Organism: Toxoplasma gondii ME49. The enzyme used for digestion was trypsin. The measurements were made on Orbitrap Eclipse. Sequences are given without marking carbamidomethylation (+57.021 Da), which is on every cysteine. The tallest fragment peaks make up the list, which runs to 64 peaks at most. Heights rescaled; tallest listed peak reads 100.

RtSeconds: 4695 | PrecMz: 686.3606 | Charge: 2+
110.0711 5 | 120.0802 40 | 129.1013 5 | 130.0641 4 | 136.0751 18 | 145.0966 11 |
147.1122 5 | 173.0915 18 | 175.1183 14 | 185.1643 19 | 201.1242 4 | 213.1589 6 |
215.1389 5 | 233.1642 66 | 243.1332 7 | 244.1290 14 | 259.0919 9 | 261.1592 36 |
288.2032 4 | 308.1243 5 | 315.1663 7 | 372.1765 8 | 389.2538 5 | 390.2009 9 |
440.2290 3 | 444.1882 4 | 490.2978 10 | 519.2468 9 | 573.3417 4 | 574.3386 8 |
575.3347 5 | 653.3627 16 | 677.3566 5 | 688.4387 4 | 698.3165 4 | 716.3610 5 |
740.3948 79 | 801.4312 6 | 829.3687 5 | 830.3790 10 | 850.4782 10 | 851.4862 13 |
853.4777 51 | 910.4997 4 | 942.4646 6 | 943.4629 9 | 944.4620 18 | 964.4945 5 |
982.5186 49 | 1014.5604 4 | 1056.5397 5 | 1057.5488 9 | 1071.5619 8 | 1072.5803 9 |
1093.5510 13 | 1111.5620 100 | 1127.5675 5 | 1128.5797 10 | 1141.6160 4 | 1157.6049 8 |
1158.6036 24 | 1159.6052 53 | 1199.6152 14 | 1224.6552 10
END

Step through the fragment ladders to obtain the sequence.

The precursor, m/z 686.3606 with charge state 2+, has neutral mass 1370.707 Da.

y ladder as read from the C-terminus, with water plus a proton (19.018) as the base:
y1 175.1183: +156.1005 = R
y2 288.2032: +113.0849 = L/I
y3 389.2538: +101.0506 = T
y4 490.2978: +101.0440 = T
y5 653.3627: +163.0649 = Y
y6 740.3948: +87.0321 = S
y7 853.4777: +113.0829 = L/I
y8 982.5186: +129.0409 = E
y9 1111.5620: +129.0434 = E
y10 1224.6552: +113.0932 = L/I
Remainder from the last y ion to MH+: 147.06 = F

Stepping through the b ions from the N-terminus, beginning from a proton (1.007):
b2 261.1592: +260.1519 = a gap consistent with F + L/I
b3 390.2009: +129.0417 = E
b4 519.2468: +129.0459 = E

Result: FLEEISYTTLR, 1370.708 Da (calculated). Caveat: nothing in these steps tells L from I.

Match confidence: 0.99
Fragment matches: y1+ at 175.1183 | y2+ at 288.2032 | y3+ at 389.2538 | y4+ at 490.2978 | y5+ at 653.3627 | y6+ at 740.3948 | y7+ at 853.4777 | y8+ at 982.5186 | y9+ at 1111.5620 | y10+ at 1224.6552 | b2+ at 261.1592 | b3+ at 390.2009 | b4+ at 519.2468 | y9-H2O+ at 1093.5510 | a2+ at 233.1642 | parent-H2O++ at 677.3566 | int IS at 201.1242 | int TL at 215.1389 | int LE at 243.1332 | int EE at 259.0919 | int LEE at 372.1765 | F immonium at 120.0802 | Y immonium at 136.0751